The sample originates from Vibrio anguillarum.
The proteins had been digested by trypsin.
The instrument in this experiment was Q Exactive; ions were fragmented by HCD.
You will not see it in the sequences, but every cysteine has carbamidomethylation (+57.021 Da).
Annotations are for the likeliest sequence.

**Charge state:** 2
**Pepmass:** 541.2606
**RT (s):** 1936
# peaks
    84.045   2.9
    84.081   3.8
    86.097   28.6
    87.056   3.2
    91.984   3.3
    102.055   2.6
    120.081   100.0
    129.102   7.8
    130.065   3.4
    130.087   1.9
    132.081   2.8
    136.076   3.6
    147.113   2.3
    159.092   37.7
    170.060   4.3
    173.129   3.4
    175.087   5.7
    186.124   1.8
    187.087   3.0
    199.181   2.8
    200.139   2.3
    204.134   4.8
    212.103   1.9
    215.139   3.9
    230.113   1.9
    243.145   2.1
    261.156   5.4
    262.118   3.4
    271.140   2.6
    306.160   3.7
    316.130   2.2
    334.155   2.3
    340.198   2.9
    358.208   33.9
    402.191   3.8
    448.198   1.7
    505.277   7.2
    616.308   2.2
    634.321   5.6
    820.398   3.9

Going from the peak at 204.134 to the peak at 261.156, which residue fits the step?
It works out to 57.022, which fits glycine (G) (residue mass 57.021).

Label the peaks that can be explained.
84.05 = imm. E-18, 84.08 = imm. K-17, 87.06 = a2, 102.06 = imm. E, 120.08 = imm. F, 129.10 = y1-18, 130.09 = y1-17, 147.11 = y1, 159.09 = imm. W, 186.12 = y2-18, 204.13 = y2, 212.10 = PGG internal, 243.15 = y3-18, 261.16 = y3, 262.12 = b3, 306.16 = FW-28 internal, 316.13 = WE internal, 334.16 = FW internal, 340.20 = y4-18, 358.21 = y4, 402.19 = y7-17^2, 448.20 = b4, 505.28 = y5, 616.31 = y6-18, 634.32 = y6, 820.40 = y7

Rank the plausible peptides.
  GGFWEFPGGK, near certain

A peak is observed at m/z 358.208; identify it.
m/z 358.208 corresponds to y4, i.e. the last 4 residues (PGGK), charge 1+.

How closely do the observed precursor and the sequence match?
We calculate m/z 541.2587, so the error is +3.5 ppm.

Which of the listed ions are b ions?
b3 and b4.